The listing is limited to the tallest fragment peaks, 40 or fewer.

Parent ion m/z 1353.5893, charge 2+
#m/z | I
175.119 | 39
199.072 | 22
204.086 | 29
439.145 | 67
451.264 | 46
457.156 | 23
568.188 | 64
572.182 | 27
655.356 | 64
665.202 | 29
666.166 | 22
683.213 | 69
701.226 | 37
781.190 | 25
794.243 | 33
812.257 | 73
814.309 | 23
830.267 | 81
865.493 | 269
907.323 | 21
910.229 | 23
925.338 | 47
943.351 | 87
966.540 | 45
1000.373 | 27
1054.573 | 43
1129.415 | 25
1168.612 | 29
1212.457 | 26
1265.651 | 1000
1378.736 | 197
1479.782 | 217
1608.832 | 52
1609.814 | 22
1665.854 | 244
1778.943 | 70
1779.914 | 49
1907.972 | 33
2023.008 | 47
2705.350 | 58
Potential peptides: {"EES(ph)EEDELGETLPDSTPLGFYLR": "high"}
Modifications: phosphorylation on S3 | Molecular formula: C114H173N26O48P | Error: +0.3 ppm | Matched intensity: 79% | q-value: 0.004 | Source protein: Nestin (NES, P48681) | Position in protein: 1284-1306 | Taxon: Homo sapiens
Peak annotations:
y1 175.119
y3 451.264
y5 655.356
y7 865.493
y8 966.540
y11 1265.651
y12 1378.736
y13 1479.782
y14 1608.832
y15 1665.854
y16 1778.943
y17 1907.972
y18 2023.008
b4-H3PO4 457.156
b5-H2O 666.166
b6-H3PO4 701.226
b6-H2O 781.190
b7-H3PO4 830.267
b7-H2O 910.229
b8-H3PO4 943.351
b9-H3PO4 1000.373
b10-H3PO4 1129.415

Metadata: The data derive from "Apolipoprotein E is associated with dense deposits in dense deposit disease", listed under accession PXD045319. The sample was obtained from Homo sapiens. The study compares the glomerular proteome of two forms of C3 glomerulopathy, dense deposit disease and C3 glomerulonephritis, to explain why deposits appear dense only in dense deposit disease. Glomeruli were laser-microdissected from kidney biopsies of patient cases and controls and analysed by label-free LC-MS/MS. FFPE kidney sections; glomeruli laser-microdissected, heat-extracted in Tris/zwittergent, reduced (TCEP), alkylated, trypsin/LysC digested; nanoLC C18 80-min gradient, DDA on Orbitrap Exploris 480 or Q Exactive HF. Recorded for this sample: material: laser-microdissected glomeruli (FFPE kidney biopsy); clinical group: C3 glomerulonephritis. Proteins were digested with trypsin.